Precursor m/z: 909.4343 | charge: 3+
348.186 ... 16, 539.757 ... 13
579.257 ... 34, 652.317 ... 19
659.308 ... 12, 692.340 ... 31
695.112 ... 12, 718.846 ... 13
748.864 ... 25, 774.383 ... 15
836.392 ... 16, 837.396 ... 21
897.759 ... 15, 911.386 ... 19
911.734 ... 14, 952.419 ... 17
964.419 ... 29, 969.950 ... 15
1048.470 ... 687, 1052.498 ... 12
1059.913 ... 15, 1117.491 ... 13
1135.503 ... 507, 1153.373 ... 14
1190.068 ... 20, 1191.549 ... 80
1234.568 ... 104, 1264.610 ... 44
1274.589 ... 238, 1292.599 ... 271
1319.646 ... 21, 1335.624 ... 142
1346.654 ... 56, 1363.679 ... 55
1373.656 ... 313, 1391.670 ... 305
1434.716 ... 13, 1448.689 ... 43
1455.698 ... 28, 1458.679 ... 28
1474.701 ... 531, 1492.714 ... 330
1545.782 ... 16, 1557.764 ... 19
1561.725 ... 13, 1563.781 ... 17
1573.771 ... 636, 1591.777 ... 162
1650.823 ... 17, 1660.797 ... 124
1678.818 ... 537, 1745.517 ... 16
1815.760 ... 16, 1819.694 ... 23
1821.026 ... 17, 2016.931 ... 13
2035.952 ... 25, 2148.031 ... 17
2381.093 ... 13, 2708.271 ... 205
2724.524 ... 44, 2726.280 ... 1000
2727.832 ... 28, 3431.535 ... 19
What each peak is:
ion	m/z
prec	2726.28
y11	1048.47
b15-H2O	1573.77
b16	1678.82
b14-H2O	1474.70
y12	1135.50
b14	1492.71
b13-H2O	1373.66
b13	1391.67
b12	1292.60
b12-H2O	1274.59
b15	1591.78
y14	1335.62
b16-H2O	1660.80
y13	1234.57
b11	1191.55
a13	1363.68
y25++	1264.61
y6	579.26
y7	692.34
b9	964.42
b23++	1190.07
a15	1563.78
b21	2148.03
a16	1650.82
y4	348.19
y9	836.39
b20-H2O	2016.93
y12-H2O	1117.49
y14-H2O++	659.31
Match: TN[-17.0265]HIGHTGYLNTVTVSPDGSLC[+57.0215]ASGGK 35%
Measured neutral mass: 2725.281 Da

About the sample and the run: Source organism: Mus musculus. Conditions of this sample: treatment: proximity-dependent biotinylation of Lima1 interactors; extract: anti-biotin antibody enrichment of biotinylated peptides. Protease used: trypsin. Data were collected on timsTOF Pro. The software merged each recognised isotope cluster into one peak at charge 1.